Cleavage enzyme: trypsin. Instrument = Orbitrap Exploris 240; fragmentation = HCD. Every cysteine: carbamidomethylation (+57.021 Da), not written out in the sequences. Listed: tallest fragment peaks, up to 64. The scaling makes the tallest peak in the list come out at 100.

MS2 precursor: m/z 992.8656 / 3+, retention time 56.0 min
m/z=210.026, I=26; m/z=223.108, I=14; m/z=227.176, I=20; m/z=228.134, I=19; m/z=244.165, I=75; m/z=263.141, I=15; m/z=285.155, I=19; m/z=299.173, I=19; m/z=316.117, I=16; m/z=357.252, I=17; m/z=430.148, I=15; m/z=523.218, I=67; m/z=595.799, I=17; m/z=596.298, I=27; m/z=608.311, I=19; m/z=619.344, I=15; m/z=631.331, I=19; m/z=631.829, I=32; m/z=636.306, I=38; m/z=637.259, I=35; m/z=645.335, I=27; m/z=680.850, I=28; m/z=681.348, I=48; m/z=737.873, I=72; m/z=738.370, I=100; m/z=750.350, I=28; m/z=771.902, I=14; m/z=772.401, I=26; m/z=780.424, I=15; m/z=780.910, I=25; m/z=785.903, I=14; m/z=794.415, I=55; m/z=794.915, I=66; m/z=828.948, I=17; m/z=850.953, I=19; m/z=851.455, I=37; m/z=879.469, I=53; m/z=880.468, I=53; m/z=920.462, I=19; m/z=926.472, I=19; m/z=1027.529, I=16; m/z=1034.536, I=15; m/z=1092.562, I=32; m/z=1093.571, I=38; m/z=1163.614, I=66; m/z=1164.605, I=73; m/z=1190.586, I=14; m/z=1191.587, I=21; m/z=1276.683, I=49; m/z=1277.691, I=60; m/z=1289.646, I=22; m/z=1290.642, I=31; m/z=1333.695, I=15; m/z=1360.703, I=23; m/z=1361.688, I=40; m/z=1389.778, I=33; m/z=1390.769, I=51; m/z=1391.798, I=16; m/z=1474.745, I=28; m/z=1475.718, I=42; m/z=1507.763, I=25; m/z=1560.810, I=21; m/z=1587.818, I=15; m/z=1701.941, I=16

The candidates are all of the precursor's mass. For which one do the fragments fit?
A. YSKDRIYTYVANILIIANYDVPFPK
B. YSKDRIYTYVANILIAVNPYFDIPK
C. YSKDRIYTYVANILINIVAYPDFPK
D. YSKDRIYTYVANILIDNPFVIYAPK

Option B. Matched b and y ions by option: 17 for A, 21 for B, 17 for C and 17 for D.

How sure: 0.99
Matched peaks:
a2+	223.108
y2+	244.165
internal VAN	285.155
internal ANI	299.173
y3+	357.252
internal PYFD	523.218
b9++	595.799
y5+	619.344
internal PYFDI	636.306
b10++	645.335
b11++	680.850
b12++	737.873
b12++ 13C	738.370
b13-NH3++	785.903
b13++	794.415
b13++ 13C	794.915
b14++	850.953
b14++ 13C	851.455
y7+	879.469
y7+ 13C	880.468
b7+	926.472
b8+	1027.529
y9+	1092.562
y9+ 13C	1093.571
y10+	1163.614
b9+	1190.586
b9+ 13C	1191.587
y11+	1276.683
y11+ 13C	1277.691
b10+	1289.646
b10+ 13C	1290.642
b11+	1360.703
y12+	1389.778
b12+	1474.745
b13+	1587.818